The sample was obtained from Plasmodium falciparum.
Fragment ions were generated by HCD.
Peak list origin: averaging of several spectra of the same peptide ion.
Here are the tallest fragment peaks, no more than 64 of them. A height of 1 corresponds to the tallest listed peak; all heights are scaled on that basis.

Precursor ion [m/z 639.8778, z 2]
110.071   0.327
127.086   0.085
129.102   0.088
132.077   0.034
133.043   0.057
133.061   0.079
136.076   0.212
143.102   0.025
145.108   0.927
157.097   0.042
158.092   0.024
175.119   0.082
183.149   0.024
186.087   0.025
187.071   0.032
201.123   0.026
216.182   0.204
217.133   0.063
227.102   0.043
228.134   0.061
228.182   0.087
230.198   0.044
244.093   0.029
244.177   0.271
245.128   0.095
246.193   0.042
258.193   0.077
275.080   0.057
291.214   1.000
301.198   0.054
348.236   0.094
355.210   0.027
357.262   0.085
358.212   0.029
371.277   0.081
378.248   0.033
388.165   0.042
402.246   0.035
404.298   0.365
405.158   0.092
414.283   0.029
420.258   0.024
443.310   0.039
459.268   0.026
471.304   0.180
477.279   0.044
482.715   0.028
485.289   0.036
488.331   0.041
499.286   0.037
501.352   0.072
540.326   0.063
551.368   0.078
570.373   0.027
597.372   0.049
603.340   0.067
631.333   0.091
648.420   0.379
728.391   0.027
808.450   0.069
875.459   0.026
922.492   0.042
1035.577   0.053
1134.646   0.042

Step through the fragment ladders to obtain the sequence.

A neutral mass of 1277.741 Da follows from the precursor at m/z 639.8778 with charge 2+.

y fragments, read from the C-terminus, starting with one water and one proton (19.018):
y1 291.214: +272.196 = K(+144.10)
y2 404.298: +113.084 = L/I
y3 551.368: +147.070 = F
y4 648.420: +97.052 = P
y ion 808.450: +160.030 = a gap that fits C + G (order open)
y ion 922.492: +114.042 = N
y ion 1035.577: +113.085 = L/I
Spacing between the final y ion and MH+: 243.17 = V with the terminal +144.10

b ladder, starting at 1.007 for a proton, read from the N-terminus:
b1 244.177: +243.170 = V with the terminal +144.10
b2 357.262: +113.085 = L/I
b3 471.304: +114.042 = N
b ion 631.333: +160.029 = a gap that fits C + G (order open)
b ion 728.391: +97.058 = P
b ion 875.459: +147.068 = F
From the last b ion to the whole peptide (MH+, less water): 385.28 = a gap that fits K(+144.10) + L/I (order open)

Reading, N- to C-terminus: (itraq4)-VLN(160.029 Da)PFLK(itraq4) (unresolved stretches are given as masses). I and L are not distinguished.

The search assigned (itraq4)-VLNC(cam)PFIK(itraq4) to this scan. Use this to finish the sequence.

160.029 Da is C(cam), whose residues add up to 160.031.
Total: 1277.741 Da calculated, 1277.741 Da from the precursor.

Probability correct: 0.99
Assigned peaks:
133.043  immonium C(cam)
145.108  whole tag
216.182  a1+
217.133  internal-PF-CO
228.134  internal-LN
244.177  b1+
245.128  internal-PF
275.080  internal-NC(cam)
291.214  y1+
357.262  b2+
358.212  internal-PFI
388.165  internal-LNC(cam)
404.298  y2+
405.158  internal-C(cam)PF
443.310  a3+
471.304  b3+
551.368  y3+
603.340  a4+
631.333  b4+
648.420  y4+
728.391  b5+
808.450  y5+
875.459  b6+
922.492  y6+
1035.577  y7+